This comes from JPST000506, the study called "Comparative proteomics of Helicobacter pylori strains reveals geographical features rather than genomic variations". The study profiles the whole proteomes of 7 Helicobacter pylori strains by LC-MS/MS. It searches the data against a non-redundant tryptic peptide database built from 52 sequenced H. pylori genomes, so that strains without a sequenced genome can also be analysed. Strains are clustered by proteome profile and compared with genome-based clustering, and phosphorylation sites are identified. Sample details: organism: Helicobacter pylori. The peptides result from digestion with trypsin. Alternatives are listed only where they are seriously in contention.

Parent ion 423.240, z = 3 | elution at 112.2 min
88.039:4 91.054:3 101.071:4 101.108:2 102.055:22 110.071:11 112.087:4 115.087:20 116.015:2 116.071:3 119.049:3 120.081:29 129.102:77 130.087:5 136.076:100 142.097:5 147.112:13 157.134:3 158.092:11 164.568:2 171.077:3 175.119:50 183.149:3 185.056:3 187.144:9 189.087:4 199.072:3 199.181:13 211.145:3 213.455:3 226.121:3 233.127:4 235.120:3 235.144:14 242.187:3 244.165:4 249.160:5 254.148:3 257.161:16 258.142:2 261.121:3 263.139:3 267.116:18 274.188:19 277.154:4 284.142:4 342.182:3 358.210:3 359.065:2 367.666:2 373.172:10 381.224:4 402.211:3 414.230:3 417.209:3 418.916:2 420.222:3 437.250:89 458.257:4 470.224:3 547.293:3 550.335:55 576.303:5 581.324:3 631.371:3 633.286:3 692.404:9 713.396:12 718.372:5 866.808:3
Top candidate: IKDTPYLYVR
ID confidence: near certain, 98%
Lower-ranked matches: n/a
Calculated monoisotopic mass: 1266.6972 Da
Matched intensity: 54%
Backbone bonds with an ion: 7 of 9
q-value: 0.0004
Order taken from the database: I1-K2, D3-T4
Ions assigned:
88.039  imm. D
101.108  imm. K
112.087  imm. R-NH3
136.076  imm. Y
158.092  y1-NH3
175.119  y1
233.127  int(PY-CO)
235.144  int(YV-CO)
242.187  b2
249.160  int(YL-CO)
257.161  y2-NH3
261.121  int(PY)
263.139  int(YV)
274.188  y2
277.154  int(YL)
420.222  y3-NH3
437.250  y3
458.257  b4
547.293  b9²⁺
550.335  y4
713.396  y5
718.372  b6